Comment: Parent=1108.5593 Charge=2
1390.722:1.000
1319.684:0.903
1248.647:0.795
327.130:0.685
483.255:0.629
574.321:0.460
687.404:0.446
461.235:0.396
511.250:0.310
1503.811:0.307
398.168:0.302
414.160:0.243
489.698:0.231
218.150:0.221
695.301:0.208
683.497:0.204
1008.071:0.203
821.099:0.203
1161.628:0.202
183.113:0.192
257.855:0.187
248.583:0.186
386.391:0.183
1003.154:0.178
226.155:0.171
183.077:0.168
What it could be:
1) IDSPGGDALAASTMLELLNEAK, 90%
Modifications: none
Molecular formula: C94H158N24O35S
Explained intensity: 68%
Bond coverage: 9 of 21
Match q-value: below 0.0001
From protein: Protease IV (sppA, Q8KBY8)
Protein positions: 348-369
Species: Chlorobaculum tepidum
Stretches of unproven order: I1-A8, T13-E16, N19-E20, A21-K22
Labelled peaks:
1390.722  y13
1319.684  y12
1248.647  y11
327.130  PGGD internal
574.321  y5
687.404  y6
461.235  y4
511.250  PGGDAL internal
1503.811  y14
398.168  PGGDA internal
218.150  y2
695.301  b8-H2O
1161.628  y10

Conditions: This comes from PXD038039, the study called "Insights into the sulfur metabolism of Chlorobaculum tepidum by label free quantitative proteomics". The sample is from Chlorobaculum tepidum TLS. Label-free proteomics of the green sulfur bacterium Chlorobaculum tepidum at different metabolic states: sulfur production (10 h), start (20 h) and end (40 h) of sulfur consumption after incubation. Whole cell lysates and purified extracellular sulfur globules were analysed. Experimental condition: material: whole cell lysate; time: 40 hours post incubation. Enzymatic digestion was performed using trypsin. Fragmentation: HCD.